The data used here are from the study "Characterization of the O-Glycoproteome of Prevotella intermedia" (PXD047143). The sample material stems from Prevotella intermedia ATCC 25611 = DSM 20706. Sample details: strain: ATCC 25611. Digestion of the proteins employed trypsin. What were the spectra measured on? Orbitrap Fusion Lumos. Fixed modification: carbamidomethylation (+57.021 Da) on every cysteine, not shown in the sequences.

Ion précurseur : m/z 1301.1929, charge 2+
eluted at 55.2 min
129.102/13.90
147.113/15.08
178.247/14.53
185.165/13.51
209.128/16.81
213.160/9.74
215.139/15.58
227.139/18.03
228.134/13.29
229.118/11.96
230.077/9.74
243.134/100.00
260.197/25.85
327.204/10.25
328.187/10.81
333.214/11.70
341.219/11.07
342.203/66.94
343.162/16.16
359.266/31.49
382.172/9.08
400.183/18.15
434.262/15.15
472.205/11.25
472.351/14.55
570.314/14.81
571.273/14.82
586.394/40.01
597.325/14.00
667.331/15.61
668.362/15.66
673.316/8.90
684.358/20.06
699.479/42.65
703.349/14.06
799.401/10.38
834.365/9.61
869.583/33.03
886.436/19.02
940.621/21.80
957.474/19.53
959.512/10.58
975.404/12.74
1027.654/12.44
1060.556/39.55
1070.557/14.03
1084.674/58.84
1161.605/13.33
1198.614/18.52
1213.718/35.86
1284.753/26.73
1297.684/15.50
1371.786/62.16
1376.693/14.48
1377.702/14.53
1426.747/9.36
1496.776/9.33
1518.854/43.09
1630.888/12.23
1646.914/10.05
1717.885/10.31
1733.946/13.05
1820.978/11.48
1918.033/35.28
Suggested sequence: IEVIDNPSSQFSAEGSAGIINIVLK [0.99]
Cleavages seen: 21 of 24; Neutral mass: 2600.371 Da; Residues whose order the peaks leave open: I1-E2, I4-D5, G18-I19
Fragment ions: y1+ (147.113); y2+ (260.197); y3+ (359.266); y4+ (472.351); y5+ (586.394); y6+ (699.479); y8+ (869.583); y9+ (940.621); y10+ (1027.654); y11+ (1084.674); y12+ (1213.718); y13+ (1284.753); y14+ (1371.786); y15+ (1518.854); y16+ (1646.914); y17+ (1733.946); y18+ (1820.978); y19+ (1918.033); y19++ (959.512); b2+ (243.134); b3+ (342.203); b5+ (570.314); b6+ (684.358); y1-H2O+ (129.102); b6-NH3+ (667.331); a2+ (215.139); internal VI-CO (185.165); internal VI (213.160); internal IN (228.134); internal EV (229.118); internal DN (230.077); internal NIV (327.204); internal VID (328.187); internal IIN (341.219); internal IDN (343.162); internal PSSQ (400.183)